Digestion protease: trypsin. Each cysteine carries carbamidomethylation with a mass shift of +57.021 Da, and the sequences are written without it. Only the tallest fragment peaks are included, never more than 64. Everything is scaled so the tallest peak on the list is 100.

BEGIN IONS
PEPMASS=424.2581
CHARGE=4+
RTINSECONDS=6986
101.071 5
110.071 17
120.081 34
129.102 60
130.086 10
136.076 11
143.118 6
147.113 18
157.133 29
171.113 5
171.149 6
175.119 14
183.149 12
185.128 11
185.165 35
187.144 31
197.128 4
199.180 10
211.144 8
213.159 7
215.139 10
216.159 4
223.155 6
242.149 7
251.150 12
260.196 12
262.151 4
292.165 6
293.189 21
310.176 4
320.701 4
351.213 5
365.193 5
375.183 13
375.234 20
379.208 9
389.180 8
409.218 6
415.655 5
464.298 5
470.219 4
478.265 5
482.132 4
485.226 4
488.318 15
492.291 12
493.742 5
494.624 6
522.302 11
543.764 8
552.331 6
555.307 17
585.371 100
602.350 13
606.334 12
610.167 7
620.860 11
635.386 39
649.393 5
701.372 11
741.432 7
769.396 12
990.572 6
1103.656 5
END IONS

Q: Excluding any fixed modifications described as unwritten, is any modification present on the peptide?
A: The answer is no.

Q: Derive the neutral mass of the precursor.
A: Subtract 1.00728 from the m/z and multiply the result by 4: 1693.003 Da.

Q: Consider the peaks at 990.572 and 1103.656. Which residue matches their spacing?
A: Delta = 113.084; match: leucine or isoleucine (L/I) (residue mass 113.084).

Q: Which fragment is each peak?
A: y1 +R (175.119), y2 +S (262.151), y3 +I (375.234), y4 +I (488.318), y5 +P (585.371), y5++ (293.189), y8 +NYK (990.572), y9 +L (1103.656), y9++ (552.331), y10++ +H (620.860), y13++ +GAL (741.432), y13+++ (494.624), b2 +VL (213.159), a2 (185.165), internal LGA (242.149), internal HLN (365.193), internal GALH (379.208), imm H (110.071), imm Y (136.076)

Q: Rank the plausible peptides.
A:
1) VLGALHLNYKPIISR (very high)

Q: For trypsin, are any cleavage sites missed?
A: None were missed.

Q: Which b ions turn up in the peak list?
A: b2.

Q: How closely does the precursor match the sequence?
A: Theory gives m/z 424.2583; the error is then -0.4 ppm.